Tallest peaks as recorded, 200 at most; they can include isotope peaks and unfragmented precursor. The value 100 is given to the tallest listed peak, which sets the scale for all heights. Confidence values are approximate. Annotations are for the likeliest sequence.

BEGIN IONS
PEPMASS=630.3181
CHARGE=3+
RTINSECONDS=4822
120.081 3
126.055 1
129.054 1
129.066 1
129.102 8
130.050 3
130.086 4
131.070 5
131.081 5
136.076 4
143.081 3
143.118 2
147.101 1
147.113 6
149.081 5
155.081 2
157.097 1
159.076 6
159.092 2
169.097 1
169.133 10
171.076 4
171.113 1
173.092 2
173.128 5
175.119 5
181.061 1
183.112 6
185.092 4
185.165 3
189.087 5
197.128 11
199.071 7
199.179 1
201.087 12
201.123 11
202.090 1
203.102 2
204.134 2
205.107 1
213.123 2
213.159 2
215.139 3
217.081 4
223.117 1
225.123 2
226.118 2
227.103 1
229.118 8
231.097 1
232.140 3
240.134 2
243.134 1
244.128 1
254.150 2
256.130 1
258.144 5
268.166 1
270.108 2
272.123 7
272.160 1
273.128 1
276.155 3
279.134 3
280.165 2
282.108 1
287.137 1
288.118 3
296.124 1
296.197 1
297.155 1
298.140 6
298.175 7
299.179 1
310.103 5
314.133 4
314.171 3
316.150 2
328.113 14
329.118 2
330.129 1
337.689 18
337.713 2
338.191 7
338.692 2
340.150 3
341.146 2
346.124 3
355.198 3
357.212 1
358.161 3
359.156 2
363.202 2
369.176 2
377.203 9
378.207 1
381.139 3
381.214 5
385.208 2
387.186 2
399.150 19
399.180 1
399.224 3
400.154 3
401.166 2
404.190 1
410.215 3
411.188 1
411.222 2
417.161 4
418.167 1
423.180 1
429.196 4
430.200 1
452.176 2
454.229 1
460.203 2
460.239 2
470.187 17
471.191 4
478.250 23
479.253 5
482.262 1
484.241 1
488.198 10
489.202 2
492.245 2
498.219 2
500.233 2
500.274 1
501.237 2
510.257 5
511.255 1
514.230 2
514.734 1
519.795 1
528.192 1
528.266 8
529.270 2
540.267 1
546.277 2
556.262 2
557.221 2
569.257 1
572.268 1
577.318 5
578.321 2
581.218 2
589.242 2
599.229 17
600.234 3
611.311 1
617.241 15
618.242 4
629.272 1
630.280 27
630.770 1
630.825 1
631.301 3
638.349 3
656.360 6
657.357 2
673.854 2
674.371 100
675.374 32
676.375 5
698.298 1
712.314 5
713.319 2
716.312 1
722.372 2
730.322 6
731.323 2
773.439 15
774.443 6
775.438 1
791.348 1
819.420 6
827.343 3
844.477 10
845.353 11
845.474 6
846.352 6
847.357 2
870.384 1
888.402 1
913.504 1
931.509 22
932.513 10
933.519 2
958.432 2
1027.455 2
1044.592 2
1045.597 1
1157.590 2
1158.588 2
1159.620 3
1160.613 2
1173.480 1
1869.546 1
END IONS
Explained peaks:
  147.113 y1 +K
  276.155 y2 +E
  377.203 y3 +T
  478.250 y4 +T
  577.318 y5 +V
  674.371 y6 +P
  337.689 y6++
  773.439 y7 +V
  844.477 y8 +A
  931.509 y9 +S
  1044.592 y10 +I
  1159.620 y11 +D
  217.081 b2 +ES
  346.124 b3 +E
  417.161 b4 +A
  488.198 b5 +A
  617.241 b6 +E
  730.322 b7 +I
  845.353 b8 +D
  958.432 b9 +I
  129.102 y1-H2O
  130.086 y1-NH3
  258.144 y2-H2O
  460.239 y4-H2O
  656.360 y6-H2O
  913.504 y9-H2O
  199.071 b2-H2O
  328.113 b3-H2O
  399.150 b4-H2O
  470.187 b5-H2O
  599.229 b6-H2O
  712.314 b7-H2O
  827.343 b8-H2O
  1027.455 b10-H2O
  189.087 a2
  460.203 a5
  589.242 a6
  131.081 internal-SA-CO
  143.081 internal-AA
  143.118 internal-AV-CO
  159.076 internal-SA
  169.133 internal-VP-CO
  171.113 internal-AV
  173.092 internal-EA-CO
  173.128 internal-IS-CO
  183.112 internal-IS-H2O
  185.092 internal-TT-H2O
  197.128 internal-VP
  201.087 internal-EA
  201.123 internal-IS
  203.102 internal-TT
  215.139 internal-EI-CO
  225.123 internal-EI-H2O
  229.118 internal-ID
  231.097 internal-TE
  243.134 internal-EI
  254.150 internal-ISA-H2O
  268.166 internal-AVP
  270.108 internal-SEA-H2O
  272.123 internal-EAA
  272.160 internal-ISA
  280.165 internal-PVT-H2O
  288.118 internal-SEA
  296.197 internal-VPV
  298.140 internal-DIS-H2O
  298.175 internal-PVT
  314.171 internal-AEI
  316.150 internal-DIS
  340.150 internal-EID-H2O
  355.198 internal-SAVP
  358.161 internal-EID
  359.156 internal-SEAA
  385.208 internal-AAEI
  387.186 internal-DISA
  399.224 internal-PVTT
  401.166 internal-EAAE
  429.196 internal-AEID
  528.266 internal-PVTTE
  202.090 internal-EA 13C
  273.128 internal-EAA 13C
  299.179 internal-PVT 13C
  329.118 b3-H2O 13C
  338.191 y6++ 13C
  338.692 y6++ 13C2
  378.207 y3 13C
  400.154 b4-H2O 13C
  418.167 b4 13C
  430.200 internal-AEID 13C
  471.191 b5-H2O 13C
  479.253 y4 13C
  489.202 b5 13C
  529.270 internal-PVTTE 13C
  578.321 y5 13C
  600.234 b6-H2O 13C
  618.242 b6 13C
  657.357 y6-H2O 13C
  675.374 y6 13C
  676.375 y6 13C2
  713.319 b7-H2O 13C
  731.323 b7 13C
  774.443 y7 13C
  845.474 y8 13C
  846.352 b8 13C
  847.357 b8 13C2
  932.513 y9 13C
  933.519 y9 13C2
  1045.597 y10 13C
Leading candidate: ESEAAEIDISAVPVTTEK 99%
PTMs: none | Chemical formula: C80H133N19O33 | Calculated mass: 1887.9313 Da | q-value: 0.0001 | Neutral mass: 1887.932 Da

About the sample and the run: This one is from Marchantia polymorpha. Proteins were proteolysed with trypsin. Acquired on Orbitrap Exploris 480 with HCD.